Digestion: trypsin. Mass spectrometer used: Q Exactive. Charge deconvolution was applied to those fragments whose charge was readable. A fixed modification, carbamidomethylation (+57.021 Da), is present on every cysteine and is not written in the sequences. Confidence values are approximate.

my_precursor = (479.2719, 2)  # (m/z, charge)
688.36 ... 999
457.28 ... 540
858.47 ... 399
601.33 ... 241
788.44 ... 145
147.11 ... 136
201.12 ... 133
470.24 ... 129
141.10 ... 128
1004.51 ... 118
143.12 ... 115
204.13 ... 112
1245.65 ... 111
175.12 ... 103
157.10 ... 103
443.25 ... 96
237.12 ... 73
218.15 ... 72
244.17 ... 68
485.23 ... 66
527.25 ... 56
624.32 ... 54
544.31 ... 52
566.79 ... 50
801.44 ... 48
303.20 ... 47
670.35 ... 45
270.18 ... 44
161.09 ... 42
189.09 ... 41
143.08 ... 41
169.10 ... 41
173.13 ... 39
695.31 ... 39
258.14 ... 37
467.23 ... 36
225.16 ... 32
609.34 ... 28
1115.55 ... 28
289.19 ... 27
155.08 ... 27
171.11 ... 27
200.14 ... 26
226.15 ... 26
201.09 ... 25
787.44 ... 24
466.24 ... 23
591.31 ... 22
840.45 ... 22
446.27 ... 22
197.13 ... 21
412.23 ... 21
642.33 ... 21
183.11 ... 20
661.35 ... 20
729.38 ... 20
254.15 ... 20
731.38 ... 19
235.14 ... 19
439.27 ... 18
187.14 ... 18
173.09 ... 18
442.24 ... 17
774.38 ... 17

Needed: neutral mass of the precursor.
Using (m/z − 1.00728) × 2, the mass is 956.529 Da.

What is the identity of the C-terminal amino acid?
Lysine, i.e. K.

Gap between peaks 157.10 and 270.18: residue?
The match is leucine or isoleucine (L/I): gap 113.08, residue mass 113.08.

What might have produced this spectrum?
1) VGISGSPGVGK [0.99]

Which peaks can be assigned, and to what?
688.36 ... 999 y8+
457.28 ... 540 y5+
858.47 ... 399 y10+
601.33 ... 241 y7+
788.44 ... 145 ?
147.11 ... 136 y1+
201.12 ... 133 int IS
470.24 ... 129 ?
141.10 ... 128 ?
1004.51 ... 118 ?
143.12 ... 115 int GI-CO
204.13 ... 112 y2+
1245.65 ... 111 ?
175.12 ... 103 ?
157.10 ... 103 b2+
443.25 ... 96 ?
237.12 ... 73 ?
218.15 ... 72 ?
244.17 ... 68 ?
485.23 ... 66 ?
527.25 ... 56 ?
624.32 ... 54 ?
544.31 ... 52 y6+
566.79 ... 50 ?
801.44 ... 48 y9+
303.20 ... 47 y3+
670.35 ... 45 y8-H2O+
270.18 ... 44 b3+
161.09 ... 42 ?
189.09 ... 41 ?
143.08 ... 41 ?
169.10 ... 41 ?
173.13 ... 39 int IS-CO
695.31 ... 39 ?
258.14 ... 37 int GIS
467.23 ... 36 ?
225.16 ... 32 ?
609.34 ... 28 ?
1115.55 ... 28 ?
289.19 ... 27 ?
155.08 ... 27 int PG
171.11 ... 27 int GI
200.14 ... 26 ?
226.15 ... 26 ?
201.09 ... 25 ?
787.44 ... 24 ?
466.24 ... 23 ?
591.31 ... 22 ?
840.45 ... 22 ?
446.27 ... 22 ?
197.13 ... 21 ?
412.23 ... 21 ?
642.33 ... 21 ?
183.11 ... 20 int IS-H2O
661.35 ... 20 ?
729.38 ... 20 ?
254.15 ... 20 ?
731.38 ... 19 ?
235.14 ... 19 ?
439.27 ... 18 ?
187.14 ... 18 ?
173.09 ... 18 ?
442.24 ... 17 ?
774.38 ... 17 ?

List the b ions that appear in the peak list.
b2 and b3.

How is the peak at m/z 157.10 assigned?
m/z 157.10 is assigned as b2+, that is, the first 2 residues (VG), charge 1+.

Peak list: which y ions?
y1, y2, y3, y5, y6, y7, y8, y9 and y10.